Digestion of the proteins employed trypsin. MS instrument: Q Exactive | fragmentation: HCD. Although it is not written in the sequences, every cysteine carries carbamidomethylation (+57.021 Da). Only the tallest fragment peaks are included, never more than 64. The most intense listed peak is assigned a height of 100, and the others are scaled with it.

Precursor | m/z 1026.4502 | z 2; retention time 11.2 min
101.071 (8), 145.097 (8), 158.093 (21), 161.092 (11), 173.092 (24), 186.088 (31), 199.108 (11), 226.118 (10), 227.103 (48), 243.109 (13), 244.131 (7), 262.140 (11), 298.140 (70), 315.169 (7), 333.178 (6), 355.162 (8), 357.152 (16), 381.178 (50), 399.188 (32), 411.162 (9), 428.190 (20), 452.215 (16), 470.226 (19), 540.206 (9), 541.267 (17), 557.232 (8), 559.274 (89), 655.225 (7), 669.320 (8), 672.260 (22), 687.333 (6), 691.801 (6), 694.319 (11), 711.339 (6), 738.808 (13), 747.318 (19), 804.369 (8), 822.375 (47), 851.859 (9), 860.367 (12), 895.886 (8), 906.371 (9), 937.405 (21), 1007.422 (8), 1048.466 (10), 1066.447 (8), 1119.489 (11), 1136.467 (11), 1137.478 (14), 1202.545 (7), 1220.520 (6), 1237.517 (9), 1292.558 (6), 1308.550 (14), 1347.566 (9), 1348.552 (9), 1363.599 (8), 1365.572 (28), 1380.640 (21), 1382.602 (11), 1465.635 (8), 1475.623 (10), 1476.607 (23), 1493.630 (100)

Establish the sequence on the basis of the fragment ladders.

Precursor (2+) at m/z 1026.4502: neutral mass 2050.886 Da.

With water plus a proton (19.018) as the starting point, the y ladder from the C-terminus reads:
y2 161.092: +142.074 = a gap consistent with A + A
y3 262.140: +101.048 = T
y4 333.178: +71.038 = A
y6 559.274: +226.096 = a gap that may be E + P (this step gives no order)
y7 687.333: +128.059 = Q
y(n) 1380.640: +693.307 = a stretch of undetermined residues
MH+ - last y ion: 671.25 = a stretch of undetermined residues

b ions in order from the N-terminus, measured from a proton (1.007):
b2 186.088: +185.081 = a gap that may be A + N, or G + Q (this step gives no order)
b3 243.109: +57.021 = G
b4 357.152: +114.043 = N
b5 428.190: +71.038 = A
b6 557.232: +129.042 = E
b7 672.260: +115.028 = D
b9 906.371: +234.111 = a gap that may be A + Y, or F + S, or H + P (this step gives no order)
b10 1007.422: +101.051 = T
b11 1136.467: +129.045 = E
b12 1237.517: +101.050 = T
b13 1365.572: +128.055 = Q
b14 1493.630: +128.058 = Q

Reading, N- to C-terminus: <gap 185.081>GNAED<gap 234.111>TETQQ<gap 226.096>AT<gap 142.074> (unresolved stretches are given as masses).

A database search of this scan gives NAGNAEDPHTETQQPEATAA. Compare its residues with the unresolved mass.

The gap of 185.081 is NA, calculated 185.080.
The gap of 234.111 is PH, calculated 234.112.
The gap of 226.096 is PE, calculated 226.095.
The gap of 142.074 is AA, calculated 142.074.
The peptide's calculated mass is 2050.883 Da.

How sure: near certain
Labelled peaks: 101.07 = imm(Q), 145.10 = int(AT-CO), 158.09 = a2, 161.09 = y2, 173.09 = int(AT), 186.09 = b2, 199.11 = int(PE-CO), 226.12 = int(QP), 227.10 = int(PE), 243.11 = b3, 244.13 = y3-H2O, 262.14 = y3, 298.14 = int(PEA), 315.17 = y4-H2O, 333.18 = y4, 355.16 = int(QPE), 357.15 = b4, 399.19 = int(PEAT), 411.16 = b5-NH3, 428.19 = b5, 470.23 = int(PEATA), 540.21 = b6-NH3, 541.27 = y6-H2O, 557.23 = b6, 559.27 = y6, 669.32 = y7-H2O, 672.26 = b7, 687.33 = y7, 694.32 = int(PHTETQ), 738.81 = b14-NH3^2+, 747.32 = b14^2+, 851.86 = b16-NH3^2+, 860.37 = b16^2+, 895.89 = b17^2+, 906.37 = b9, 937.41 = b18-H2O^2+, 1007.42 = b10, 1136.47 = b11, 1137.48 = b11 M+1, 1237.52 = b12, 1347.57 = b13-H2O, 1348.55 = b13-NH3, 1365.57 = b13, 1380.64 = y13, 1465.64 = a14, 1475.62 = b14-H2O, 1476.61 = b14-NH3, 1493.63 = b14